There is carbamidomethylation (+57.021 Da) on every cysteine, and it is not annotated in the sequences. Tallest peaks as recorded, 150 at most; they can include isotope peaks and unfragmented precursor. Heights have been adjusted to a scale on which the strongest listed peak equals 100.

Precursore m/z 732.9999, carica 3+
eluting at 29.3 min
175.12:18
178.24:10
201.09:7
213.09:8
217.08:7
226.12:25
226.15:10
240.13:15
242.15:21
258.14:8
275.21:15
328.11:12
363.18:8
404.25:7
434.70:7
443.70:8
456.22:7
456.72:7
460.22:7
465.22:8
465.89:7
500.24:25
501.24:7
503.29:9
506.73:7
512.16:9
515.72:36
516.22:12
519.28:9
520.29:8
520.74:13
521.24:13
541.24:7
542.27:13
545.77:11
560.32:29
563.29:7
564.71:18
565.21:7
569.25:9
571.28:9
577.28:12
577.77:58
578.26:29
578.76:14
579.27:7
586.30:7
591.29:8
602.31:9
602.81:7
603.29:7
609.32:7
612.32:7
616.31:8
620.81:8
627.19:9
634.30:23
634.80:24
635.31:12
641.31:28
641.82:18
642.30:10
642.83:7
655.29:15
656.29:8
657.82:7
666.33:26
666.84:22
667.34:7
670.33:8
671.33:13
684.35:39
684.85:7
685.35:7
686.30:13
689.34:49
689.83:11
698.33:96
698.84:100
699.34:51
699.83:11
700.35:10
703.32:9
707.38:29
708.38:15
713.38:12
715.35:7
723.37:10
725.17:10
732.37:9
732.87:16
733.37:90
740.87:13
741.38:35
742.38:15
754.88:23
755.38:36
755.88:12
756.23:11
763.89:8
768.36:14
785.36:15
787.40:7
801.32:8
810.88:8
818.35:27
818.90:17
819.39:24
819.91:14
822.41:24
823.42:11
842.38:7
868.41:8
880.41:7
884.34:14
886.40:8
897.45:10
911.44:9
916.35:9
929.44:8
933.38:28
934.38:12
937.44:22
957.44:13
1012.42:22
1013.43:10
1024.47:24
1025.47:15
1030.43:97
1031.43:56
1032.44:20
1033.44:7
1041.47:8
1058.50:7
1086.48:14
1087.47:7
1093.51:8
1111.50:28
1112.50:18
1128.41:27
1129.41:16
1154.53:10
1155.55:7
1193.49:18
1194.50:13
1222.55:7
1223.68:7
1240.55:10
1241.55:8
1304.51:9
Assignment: QREQQDTAESSDDFGSQLR - confident, 99%
Theoretical neutral mass: 2195.9679 Da
Mass error: +4.5 ppm
Residues the ladder does not order: Q1-Q4, S16-L18
Marked peaks: 175.12 -> y1; 434.70 -> b7-H2O++; 443.70 -> b7++; 460.22 -> y8-H2O++; 503.29 -> y4; 542.27 -> b4; 560.32 -> y5; 670.33 -> b5; 707.38 -> y6; 708.38 -> y6 13C; 785.36 -> b6; 822.41 -> y7; 886.40 -> b7; 929.44 -> a8; 937.44 -> y8; 957.44 -> b8; 1024.47 -> y9; 1025.47 -> y9 13C; 1086.48 -> b9; 1111.50 -> y10; 1112.50 -> y10 13C; 1240.55 -> y11; 1241.55 -> y11 13C

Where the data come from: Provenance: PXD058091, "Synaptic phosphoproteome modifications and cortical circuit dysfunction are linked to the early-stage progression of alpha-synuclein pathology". The biological source of the sample is Mus musculus. Conditions of this sample: strain: C57; material: sensorimotor cortex homogenate; treatment: monomeric alpha-synuclein (control); time: 3 months post-injection; extract: phosphopeptide enrichment (PolyMAC). Enzymatic digestion was performed using trypsin. These are HCD spectra acquired on Orbitrap Fusion Lumos.